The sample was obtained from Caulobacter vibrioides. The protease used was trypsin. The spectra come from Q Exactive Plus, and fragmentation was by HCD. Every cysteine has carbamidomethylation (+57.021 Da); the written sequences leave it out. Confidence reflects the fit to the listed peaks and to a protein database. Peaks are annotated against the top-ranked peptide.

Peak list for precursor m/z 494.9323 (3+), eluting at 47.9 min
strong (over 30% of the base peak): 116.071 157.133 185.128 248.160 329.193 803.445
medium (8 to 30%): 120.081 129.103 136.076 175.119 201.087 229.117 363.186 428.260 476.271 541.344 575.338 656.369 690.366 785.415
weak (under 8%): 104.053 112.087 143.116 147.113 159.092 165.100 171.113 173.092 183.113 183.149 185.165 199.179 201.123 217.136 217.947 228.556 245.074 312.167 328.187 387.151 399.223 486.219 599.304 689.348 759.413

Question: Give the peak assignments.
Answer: 329.193 y3; 175.119 y1; 428.260 y4; 541.344 y5; 785.415 y7; 656.369 y6; 328.187 DLV internal; 486.219 b5; 171.113 b2; 312.167 y3-NH3; 165.100 y3++; 599.304 b6; 399.223 GEIV internal; 387.151 AEGE internal; 143.116 a2; 112.087 imm. R-NH3

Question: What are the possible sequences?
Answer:
1. VAEGEIVEDLVPGR, probability 99%
Apparently also in the isolation window: ALLDVLDTK (2+), giving 147.113 y1; 185.128 b2; 248.160 y2; 363.186 y3; 476.271 y4; 575.338 y5; 690.366 y6; 803.445 y7